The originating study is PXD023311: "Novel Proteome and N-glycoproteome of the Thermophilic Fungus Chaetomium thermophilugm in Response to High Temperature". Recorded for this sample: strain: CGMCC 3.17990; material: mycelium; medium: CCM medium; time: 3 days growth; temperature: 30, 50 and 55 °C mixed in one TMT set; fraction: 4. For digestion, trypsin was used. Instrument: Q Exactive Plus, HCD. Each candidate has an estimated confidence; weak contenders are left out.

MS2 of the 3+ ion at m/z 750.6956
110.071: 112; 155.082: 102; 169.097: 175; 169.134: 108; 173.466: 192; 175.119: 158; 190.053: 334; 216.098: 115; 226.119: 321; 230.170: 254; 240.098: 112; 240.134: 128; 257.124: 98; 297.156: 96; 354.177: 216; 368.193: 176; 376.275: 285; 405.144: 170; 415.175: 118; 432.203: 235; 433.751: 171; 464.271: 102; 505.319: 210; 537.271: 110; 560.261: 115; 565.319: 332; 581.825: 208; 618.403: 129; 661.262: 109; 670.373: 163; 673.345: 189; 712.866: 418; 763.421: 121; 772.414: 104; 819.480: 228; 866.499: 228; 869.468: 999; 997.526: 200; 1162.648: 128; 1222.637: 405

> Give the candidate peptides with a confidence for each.
[Acetyl]-M[Oxidation]NTQQPAAQPQQPVIQPC[Carbamidomethyl]R - 0.99

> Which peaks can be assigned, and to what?
y(7) 869.468
y(10) 1222.637
b(1) 190.053
y(3) 432.203
QQP internal 354.177
y(8) 997.526
y(5) 673.345
QPAA internal 368.193
b(3) 405.144
y(1) 175.119
PAA internal 240.134
y(3)-NH3 415.175
y(4) 560.261
b(2)-CH4SO 240.098
b(5) 661.262
y(6) 772.414
QPA internal 297.156

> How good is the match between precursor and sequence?
A theoretical m/z of 750.6967 puts the error at -1.4 ppm.